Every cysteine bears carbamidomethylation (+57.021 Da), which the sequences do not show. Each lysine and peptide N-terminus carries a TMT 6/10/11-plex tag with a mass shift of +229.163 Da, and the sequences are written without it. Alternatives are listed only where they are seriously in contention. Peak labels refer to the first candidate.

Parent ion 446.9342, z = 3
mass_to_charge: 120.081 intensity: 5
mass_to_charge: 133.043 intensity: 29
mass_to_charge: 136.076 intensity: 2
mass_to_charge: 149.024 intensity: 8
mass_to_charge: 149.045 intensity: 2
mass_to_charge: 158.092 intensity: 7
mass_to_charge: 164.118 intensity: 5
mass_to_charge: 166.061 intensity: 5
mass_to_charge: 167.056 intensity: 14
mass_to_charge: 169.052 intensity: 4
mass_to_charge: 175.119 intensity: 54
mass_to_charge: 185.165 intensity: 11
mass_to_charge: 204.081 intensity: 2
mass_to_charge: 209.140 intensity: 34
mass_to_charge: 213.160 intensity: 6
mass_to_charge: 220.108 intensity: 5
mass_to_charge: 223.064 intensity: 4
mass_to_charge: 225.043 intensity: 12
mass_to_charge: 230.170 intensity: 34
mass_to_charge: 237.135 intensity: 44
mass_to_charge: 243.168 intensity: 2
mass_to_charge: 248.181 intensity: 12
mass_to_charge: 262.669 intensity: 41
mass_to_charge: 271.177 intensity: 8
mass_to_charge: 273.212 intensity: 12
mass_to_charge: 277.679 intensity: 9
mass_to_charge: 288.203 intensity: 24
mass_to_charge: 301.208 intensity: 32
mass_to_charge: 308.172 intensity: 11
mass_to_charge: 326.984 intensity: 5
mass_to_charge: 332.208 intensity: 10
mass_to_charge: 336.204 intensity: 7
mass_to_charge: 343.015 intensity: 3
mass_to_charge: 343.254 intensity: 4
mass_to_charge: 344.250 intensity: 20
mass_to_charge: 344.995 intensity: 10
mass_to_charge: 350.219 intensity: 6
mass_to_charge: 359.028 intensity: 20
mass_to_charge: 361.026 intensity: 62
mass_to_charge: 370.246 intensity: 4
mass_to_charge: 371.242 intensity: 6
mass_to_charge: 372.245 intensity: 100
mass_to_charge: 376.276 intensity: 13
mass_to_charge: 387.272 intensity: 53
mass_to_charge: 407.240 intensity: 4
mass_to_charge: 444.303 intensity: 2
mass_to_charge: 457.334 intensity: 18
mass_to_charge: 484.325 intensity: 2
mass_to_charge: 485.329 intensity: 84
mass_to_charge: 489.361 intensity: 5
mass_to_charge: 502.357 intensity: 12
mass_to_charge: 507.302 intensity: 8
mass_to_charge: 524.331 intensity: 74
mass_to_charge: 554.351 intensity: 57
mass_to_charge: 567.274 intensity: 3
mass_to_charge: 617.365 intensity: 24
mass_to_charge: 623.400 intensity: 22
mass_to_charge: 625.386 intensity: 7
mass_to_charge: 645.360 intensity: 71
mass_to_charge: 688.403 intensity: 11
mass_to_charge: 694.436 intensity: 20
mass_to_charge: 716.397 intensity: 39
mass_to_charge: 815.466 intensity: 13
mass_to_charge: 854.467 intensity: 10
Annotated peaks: 175.12 y1, 288.20 y2, 387.27 y3, 524.33 y4, 262.67 y4 2+, 623.40 y5, 694.44 y6, 854.47 y7, 301.21 b1, 372.25 b2, 485.33 b3, 645.36 b4, 716.40 b5, 815.47 b6, 158.09 y1-NH3, 271.18 y2-NH3, 370.25 y3-NH3, 507.30 y4-NH3, 273.21 a1, 344.25 a2, 457.33 a3, 617.37 a4, 688.40 a5, 185.17 internal-VI-CO, 209.14 internal-VH-CO, 213.16 internal-VI, 237.14 internal-VH, 308.17 internal-AVH, 336.20 internal-VHV, 350.22 internal-HVI, 407.24 internal-AVHV, 133.04 C(cam) immonium, 230.17 whole tag
Top candidate: AALCAVHVIR
Estimated confidence: 99%
Competing matches: none in contention
Formula: C56[13C]4H104N17[15N]O14S; Calculated monoisotopic mass: 1337.7805 Da; Bonds covered: 9 of 9; From protein: AP-1 complex subunit gamma-1 (AP1G1, O43747); Protein positions: 157-166; Species: Homo sapiens; Observed mass: 1337.781 Da; Order taken from the database: none

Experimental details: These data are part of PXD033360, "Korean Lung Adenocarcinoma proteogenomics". The sample was sourced from Homo sapiens. The sample: material: lung tissue; clinical group: never-smoker lung adenocarcinoma without EGFR or ALK alteration; extract: tryptic peptides, high-pH reversed-phase fraction, global proteome; fraction: 15. Digestion: trypsin. The instrument in this experiment was Q Exactive; ions were fragmented by HCD.